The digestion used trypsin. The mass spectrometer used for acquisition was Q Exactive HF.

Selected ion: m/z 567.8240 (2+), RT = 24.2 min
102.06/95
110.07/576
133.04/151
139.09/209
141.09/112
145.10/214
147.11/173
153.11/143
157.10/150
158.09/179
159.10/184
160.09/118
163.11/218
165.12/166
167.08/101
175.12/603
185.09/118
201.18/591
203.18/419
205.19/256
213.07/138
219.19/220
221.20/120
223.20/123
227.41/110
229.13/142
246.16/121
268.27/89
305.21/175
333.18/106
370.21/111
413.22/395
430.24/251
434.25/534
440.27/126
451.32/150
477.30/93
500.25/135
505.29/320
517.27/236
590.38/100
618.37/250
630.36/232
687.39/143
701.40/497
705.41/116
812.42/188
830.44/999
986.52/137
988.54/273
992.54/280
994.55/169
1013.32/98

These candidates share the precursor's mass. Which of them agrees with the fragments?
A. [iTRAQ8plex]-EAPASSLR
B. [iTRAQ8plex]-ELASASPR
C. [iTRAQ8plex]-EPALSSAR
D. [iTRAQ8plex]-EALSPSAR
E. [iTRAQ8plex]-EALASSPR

Answer: D
Number of matched b and y ions: 5 for A, 7 for B, 5 for C, 11 for D and 7 for E.

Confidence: 0.99
Fragment ions:
102.06 → imm(E)
158.09 → y1-NH3
175.12 → y1
229.13 → y2-NH3
246.16 → y2
305.21 → intact tag
333.18 → y3
413.22 → y4-NH3
430.24 → y4
434.25 → b1
477.30 → a2
500.25 → y5-NH3
505.29 → b2
517.27 → y5
590.38 → a3
618.37 → b3
630.36 → y6
687.39 → b4-H2O
701.40 → y7
705.41 → b4